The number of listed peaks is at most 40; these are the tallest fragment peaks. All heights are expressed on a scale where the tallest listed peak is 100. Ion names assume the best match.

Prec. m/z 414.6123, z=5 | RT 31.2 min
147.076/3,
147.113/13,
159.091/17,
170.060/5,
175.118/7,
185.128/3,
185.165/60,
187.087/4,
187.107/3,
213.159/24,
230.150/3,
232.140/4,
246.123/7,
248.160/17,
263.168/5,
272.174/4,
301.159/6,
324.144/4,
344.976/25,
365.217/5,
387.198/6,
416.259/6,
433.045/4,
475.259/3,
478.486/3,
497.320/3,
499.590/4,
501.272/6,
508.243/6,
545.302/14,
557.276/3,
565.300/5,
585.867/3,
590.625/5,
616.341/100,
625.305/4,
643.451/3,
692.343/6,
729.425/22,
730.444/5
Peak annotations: y1 = 147.113, y2 = 248.160, y5 = 557.276, y14^3 = 499.590, y16^3 = 590.625, b3 = 387.198, y2-18 = 230.150, a2 = 272.174, imm W = 159.091
Sequence: LWSWGRNEKGQLGHGDTK, 90%
Chemical formula: C91H137N29O27
Calculated monoisotopic mass: 2068.0239 Da
Error: +0.6 ppm
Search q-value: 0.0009
Protein match: Protein RCC2 (RCC2, Q9P258)
Observed mass: 2068.025 Da

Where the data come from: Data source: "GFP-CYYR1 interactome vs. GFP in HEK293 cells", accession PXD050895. Species of origin: Homo sapiens. Experimental condition: strain: HEK293; material: cell lysate; extract: GFP-Trap affinity pull-down. Cleaved with trypsin. The instrument in this experiment was Q Exactive HF-X; ions were fragmented by HCD.